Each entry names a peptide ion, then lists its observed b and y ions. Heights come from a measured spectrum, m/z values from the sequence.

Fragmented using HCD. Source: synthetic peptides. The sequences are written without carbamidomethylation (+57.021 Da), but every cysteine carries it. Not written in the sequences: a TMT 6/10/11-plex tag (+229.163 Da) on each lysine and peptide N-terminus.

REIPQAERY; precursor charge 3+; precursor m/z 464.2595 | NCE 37
182.081	150	y1
193.639	290	b1 2+
258.161	959	b2 2+
314.703	230	b3 2+
338.182	250	y2
363.229	180	b4 2+
382.190	240	y6 2+
386.271	80	b1
427.258	769	b5 2+
462.777	420	b6 2+
467.225	150	y3
503.254	240	y8 2+
515.314	250	b2
527.298	669	b7 2+
538.262	739	y4
628.398	130	b3
666.321	539	y5
725.451	20	b4
763.373	999	y6
853.509	70	b5
876.457	150	y7
924.546	40	b6
1005.500	60	y8
1053.589	10	b7

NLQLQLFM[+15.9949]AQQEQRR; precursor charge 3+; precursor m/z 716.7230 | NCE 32
175.119	610	y1
230.143	610	y3 2+
344.213	388	b1
358.694	55	y5 2+
457.297	277	b2
458.241	222	y7 2+
459.279	55	y3
585.356	944	b3
698.440	500	b4
782.407	111	y12 2+
826.498	999	b5
846.436	111	y13 2+
902.978	166	y14 2+
915.476	111	y7
939.582	610	b6
987.525	222	b14 2+
1086.651	222	b7

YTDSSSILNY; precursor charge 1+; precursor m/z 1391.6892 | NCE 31
393.234	200	b1
494.281	110	b2
609.308	709	b3
696.340	200	b4
783.388	330	y7
870.404	999	b6
983.488	749	b7
1096.572	589	b8
1210.615	350	b9

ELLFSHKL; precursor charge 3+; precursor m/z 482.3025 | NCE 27
313.713	660	y3 2+
357.229	338	y4 2+
359.213	48	b1
430.763	129	y5 2+
472.297	258	b2
478.774	419	b6 2+
489.360	999	y2
543.847	32	y7 2+
585.381	741	b3
626.419	322	y3
713.451	258	y4
732.449	354	b4
819.481	500	b5
860.519	32	y5

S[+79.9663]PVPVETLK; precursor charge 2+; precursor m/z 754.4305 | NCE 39
376.276	789	y1
397.169	739	b1
458.289	80	y6 2+
489.360	310	y2
590.407	440	y3
593.290	170	b3
719.450	310	y4
789.411	20	b5
818.518	90	y5
915.571	999	y6
1014.640	50	y7
1111.692	220	y8

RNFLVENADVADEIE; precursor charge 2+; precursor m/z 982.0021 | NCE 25
148.060	20	y1
261.145	70	y2
386.271	20	b1
390.187	10	y3
500.314	10	b2
505.214	10	y4
551.814	10	b7 2+
576.251	20	y5
587.333	30	b8 2+
644.846	569	b9 2+
647.383	20	b3
675.320	50	y6
694.380	190	b10 2+
729.899	170	b11 2+
760.467	50	b4
787.412	839	b12 2+
851.934	999	b13 2+
859.535	80	b5
908.476	779	b14 2+
975.427	10	y9
988.578	60	b6
1102.621	20	b7
1173.658	20	b8
1288.685	40	b9
1387.753	20	b10

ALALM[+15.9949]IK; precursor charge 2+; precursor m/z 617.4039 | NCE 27
301.207	839	b1
376.276	719	y1
414.291	999	b2
467.304	100	y6 2+
485.328	819	b3
489.360	410	y2
598.413	569	b4
636.395	370	y3
745.448	300	b5
749.479	350	y4
820.516	360	y5
858.532	250	b6
933.600	260	y6

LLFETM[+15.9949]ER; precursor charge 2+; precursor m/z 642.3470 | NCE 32
175.119	999	y1
304.162	170	y2
343.254	959	b1
456.338	669	b2
471.223	60	y7 2+
552.245	220	y4
603.407	480	b3
681.287	50	y5
732.449	889	b4
828.356	170	y6
833.497	490	b5
941.440	250	y7
980.532	100	b6
1109.575	140	b7

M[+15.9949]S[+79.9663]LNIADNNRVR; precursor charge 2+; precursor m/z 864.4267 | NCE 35
175.119	470	y1
274.187	210	y2
377.206	170	b1
430.288	120	y3
544.331	90	y4
592.828	90	y10 2+
658.374	999	y5
676.328	60	y11 2+
773.401	80	y6
844.438	130	y7
957.522	80	y8
1070.479	50	b7
1071.565	50	y9
1184.649	70	y10

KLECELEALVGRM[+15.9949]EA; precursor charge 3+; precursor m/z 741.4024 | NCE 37
294.218	140	b1 2+
350.760	100	b2 2+
366.133	20	y3
415.281	340	b3 2+
495.296	200	b4 2+
559.818	909	b5 2+
579.255	60	y5
587.428	60	b1
616.360	430	b6 2+
678.324	70	y6
680.881	909	b7 2+
700.512	20	b2
716.400	999	b8 2+
772.942	370	b9 2+
791.408	50	y7
822.476	100	b10 2+
829.555	40	b3
850.987	60	b11 2+
862.445	60	y8
929.037	10	b12 2+
991.488	50	y9
1002.555	230	b13 2+
1104.572	20	y10
1118.628	40	b5
1231.712	10	b6
1360.755	20	b7
1431.792	20	b8

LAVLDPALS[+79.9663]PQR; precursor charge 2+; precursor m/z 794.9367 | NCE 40
175.119	470	y1
303.178	30	y2
343.254	749	b1
400.230	480	y3
414.291	739	b2
513.360	460	b3
626.444	190	b4
741.471	999	b5
848.403	30	y7
909.561	100	b7

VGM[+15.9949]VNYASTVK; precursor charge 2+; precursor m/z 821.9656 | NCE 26
329.239	749	b1
376.276	999	y1
386.260	166	b2
475.344	250	y2
533.295	166	b3
576.392	166	y3
632.364	333	b4
663.424	416	y4
734.461	333	y5
746.407	166	b5
897.524	250	y6
909.470	166	b6
1011.567	416	y7
1110.636	333	y8
1267.655	416	b10
1314.693	333	y10